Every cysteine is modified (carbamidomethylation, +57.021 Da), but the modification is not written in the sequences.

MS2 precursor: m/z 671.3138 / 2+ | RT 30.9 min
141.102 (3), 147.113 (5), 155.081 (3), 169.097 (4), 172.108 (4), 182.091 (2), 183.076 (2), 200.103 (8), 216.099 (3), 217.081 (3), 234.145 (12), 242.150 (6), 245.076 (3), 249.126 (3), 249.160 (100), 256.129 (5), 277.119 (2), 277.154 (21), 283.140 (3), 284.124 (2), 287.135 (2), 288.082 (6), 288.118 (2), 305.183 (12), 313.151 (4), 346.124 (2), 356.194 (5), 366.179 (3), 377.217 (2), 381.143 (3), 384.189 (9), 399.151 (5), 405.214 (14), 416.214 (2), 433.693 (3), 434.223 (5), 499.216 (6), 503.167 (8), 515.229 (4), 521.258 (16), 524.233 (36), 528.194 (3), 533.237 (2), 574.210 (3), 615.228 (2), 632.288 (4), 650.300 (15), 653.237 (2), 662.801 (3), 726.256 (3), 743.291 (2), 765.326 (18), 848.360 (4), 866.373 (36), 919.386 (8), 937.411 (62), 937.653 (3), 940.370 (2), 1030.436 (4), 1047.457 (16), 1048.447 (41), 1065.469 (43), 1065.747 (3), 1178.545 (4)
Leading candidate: YIQATDESEASK
Confidence: confident
Formula: C56H88N14O24; Error: +2.6 ppm; Explained intensity: 80%; Cleavages seen: 11 of 11; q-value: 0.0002; Neutral mass: 1340.613 Da; Order taken from the database: none
Fragment assignments: 147.113: y(1), 172.108: internal QA-28, 200.103: internal QA, 217.081: internal TD, 234.145: y(2), 242.150: internal IQ, 245.076: internal DE, 249.160: a(2), 277.154: b(2), 288.118: internal ATD, 305.183: y(3), 346.124: internal TDE, 377.217: a(3), 405.214: b(3), 416.214: y(4)-18, 433.693: y(8)^2, 434.223: y(4), 521.258: y(5), 524.233: y(10)-18^2, 533.237: y(10)^2, 632.288: y(6)-18, 650.300: y(6), 662.801: precursor-17^2, 765.326: y(7), 848.360: y(8)-18, 866.373: y(8), 937.411: y(9), 1047.457: y(10)-18, 1048.447: y(10)-17, 1065.469: y(10), 1178.545: y(11)

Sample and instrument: The study covers Ramazzottius varieornatus and Hypsibius exemplaris. Digestion of the proteins employed trypsin. Data were collected with HCD fragmentation on Orbitrap Exploris 480.